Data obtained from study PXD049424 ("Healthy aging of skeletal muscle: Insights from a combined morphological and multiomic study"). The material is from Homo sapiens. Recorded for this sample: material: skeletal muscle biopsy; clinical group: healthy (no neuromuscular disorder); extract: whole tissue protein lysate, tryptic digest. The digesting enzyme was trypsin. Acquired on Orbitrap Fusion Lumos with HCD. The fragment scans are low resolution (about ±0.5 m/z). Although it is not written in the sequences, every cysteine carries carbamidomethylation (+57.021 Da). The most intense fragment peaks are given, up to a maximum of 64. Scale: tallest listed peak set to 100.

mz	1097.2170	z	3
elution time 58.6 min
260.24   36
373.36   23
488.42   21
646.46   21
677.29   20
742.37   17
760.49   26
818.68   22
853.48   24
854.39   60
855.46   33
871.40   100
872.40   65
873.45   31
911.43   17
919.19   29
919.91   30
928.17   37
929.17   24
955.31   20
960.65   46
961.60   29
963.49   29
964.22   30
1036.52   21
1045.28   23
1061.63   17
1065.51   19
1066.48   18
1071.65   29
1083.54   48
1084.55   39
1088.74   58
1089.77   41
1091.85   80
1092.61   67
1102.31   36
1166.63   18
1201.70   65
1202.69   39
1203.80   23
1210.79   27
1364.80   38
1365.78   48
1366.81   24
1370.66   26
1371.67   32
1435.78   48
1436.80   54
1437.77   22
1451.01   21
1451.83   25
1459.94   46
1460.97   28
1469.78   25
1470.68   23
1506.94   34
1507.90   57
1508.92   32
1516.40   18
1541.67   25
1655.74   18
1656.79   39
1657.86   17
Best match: QREEQAEPDGTEVADKAAYLQSLNSADLLK, confident
Modified residues: none
Calculated mass: 3288.6110 Da
Error: +5.5 ppm
Share of listed intensity explained: 56%
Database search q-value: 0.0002
Explained peaks:
y2+	260.24
y3+	373.36
y4+	488.42
y6+	646.46
y7+	760.49
y10+	1088.74
y11+	1201.70
y12+	1364.80
y13+	1435.78
y14+	1506.94
b6+	742.37
b7+	871.40
b9+	1083.54
b12+	1370.66
b13+	1469.78
b15+	1655.74
b17++	928.17
b18++	963.49
b19++	1045.28
y10-NH3+	1071.65
b7-H2O+	853.48
b7-NH3+	854.39
b9-H2O+	1065.51
b17-H2O++	919.19
b25+++ or y17++	911.43
y9+ or y18++	960.65
b7-NH3+ isotope	855.46
b7+ isotope	872.40
b9+ isotope	1084.55
y10+ isotope	1089.77
y11+ isotope	1202.69
y13+ isotope	1436.80
b13+ isotope	1470.68